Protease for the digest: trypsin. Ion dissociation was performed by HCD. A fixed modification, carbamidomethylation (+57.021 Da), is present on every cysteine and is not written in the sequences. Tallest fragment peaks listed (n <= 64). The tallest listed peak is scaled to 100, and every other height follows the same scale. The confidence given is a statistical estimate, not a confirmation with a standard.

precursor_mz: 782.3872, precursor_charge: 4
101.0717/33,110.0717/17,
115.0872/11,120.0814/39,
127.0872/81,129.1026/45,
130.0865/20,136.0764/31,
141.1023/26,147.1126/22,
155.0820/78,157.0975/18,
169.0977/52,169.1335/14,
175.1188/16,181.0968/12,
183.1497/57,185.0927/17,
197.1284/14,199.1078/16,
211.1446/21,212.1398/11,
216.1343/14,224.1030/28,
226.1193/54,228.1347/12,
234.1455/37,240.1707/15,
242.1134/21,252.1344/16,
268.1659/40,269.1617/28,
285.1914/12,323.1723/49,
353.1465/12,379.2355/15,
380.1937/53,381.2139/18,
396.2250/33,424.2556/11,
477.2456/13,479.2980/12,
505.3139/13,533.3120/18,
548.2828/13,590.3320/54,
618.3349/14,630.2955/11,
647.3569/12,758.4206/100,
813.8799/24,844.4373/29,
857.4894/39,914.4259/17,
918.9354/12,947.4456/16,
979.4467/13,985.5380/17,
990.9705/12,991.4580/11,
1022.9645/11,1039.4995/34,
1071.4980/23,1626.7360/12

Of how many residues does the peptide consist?
The peptide has 29 residues.

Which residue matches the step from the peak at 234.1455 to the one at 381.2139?
Observed 147.0684, residue mass 147.0684, matched to phenylalanine (F).

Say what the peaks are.
147.1126 is y1 +K, 234.1455 is y2 +S, 381.2139 is y3 +F, 914.4259 is y8, 979.4467 is y17^2, 1022.9645 is y18^2 +S, 1071.4980 is y19^2 +P, 155.0820 is b2 +GP, 252.1344 is b3 +P, 380.1937 is b4 +Q, 477.2456 is b5 +P, 590.3320 is b6 +L, 758.4206 is b8 +PA, 857.4894 is b9 +V, 985.5380 is b10 +Q, 129.1026 is y1-H2O, 130.0865 is y1-NH3, 216.1343 is y2-H2O, 1626.7360 is y14-CH4SO, 990.9705 is y18-CH4SO^2, 1039.4995 is y19-CH4SO^2, 127.0872 is a2, 141.1023 is int(PA-CO), 157.0975 is int(PS-CO), 169.0977 is int(PA), 183.1497 is int(PL-CO), 185.0927 is int(PS), 211.1446 is int(PL), 224.1030 is int(PSG-H2O), 226.1193 is int(PQ), 228.1347 is int(VQ), 242.1134 is int(PSG), 268.1659 is int(PAV), 323.1723 is int(PPQ), 379.2355 is int(PLPA), 396.2250 is int(PAVQ), 533.3120 is int(PPQPL), 101.0717 is immonium Q, 120.0814 is immonium F, 136.0764 is immonium Y

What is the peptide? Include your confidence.
#1 GPPQPLPAVQPSGPINM[Oxidation]EETRPEGSYFSK | high